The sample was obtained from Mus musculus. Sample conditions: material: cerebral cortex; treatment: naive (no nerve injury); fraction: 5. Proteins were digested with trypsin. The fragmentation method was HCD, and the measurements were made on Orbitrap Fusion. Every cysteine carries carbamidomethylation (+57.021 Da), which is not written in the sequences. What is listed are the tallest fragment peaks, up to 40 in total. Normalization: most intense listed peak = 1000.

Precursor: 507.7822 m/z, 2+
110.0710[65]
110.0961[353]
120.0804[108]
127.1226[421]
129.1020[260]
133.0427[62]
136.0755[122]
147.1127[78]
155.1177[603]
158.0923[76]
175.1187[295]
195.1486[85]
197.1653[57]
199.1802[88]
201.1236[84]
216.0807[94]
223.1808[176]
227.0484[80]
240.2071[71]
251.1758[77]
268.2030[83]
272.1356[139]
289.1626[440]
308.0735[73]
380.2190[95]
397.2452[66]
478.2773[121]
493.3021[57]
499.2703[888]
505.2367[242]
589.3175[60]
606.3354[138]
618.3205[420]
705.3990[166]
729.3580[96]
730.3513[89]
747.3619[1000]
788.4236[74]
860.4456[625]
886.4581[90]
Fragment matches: 747.36: y6 | 499.27: precursor-NH3 2+ | 860.45: y7 | 155.12: b1 | 289.16: y2 | 127.12: a1 | 618.32: y5 | 175.12: y1 | 505.24: y4 | 272.14: y2-NH3 | 729.36: y6-H2O | 380.22: b3-NH3 | 201.12: LS internal | 268.20: b2 | 251.18: b2-NH3 | 158.09: y1-NH3 | 240.21: a2 | 397.25: b3 | 493.30: b4-NH3
Candidate sequences: {"(+26.02)-KLELSENR": 0.90}
Modifications: an acetaldehyde adduct on the N-terminus
Intensity explained: 70%
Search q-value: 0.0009
Measured neutral mass: 1013.550 Da
Order not shown by the fragments: S5-E6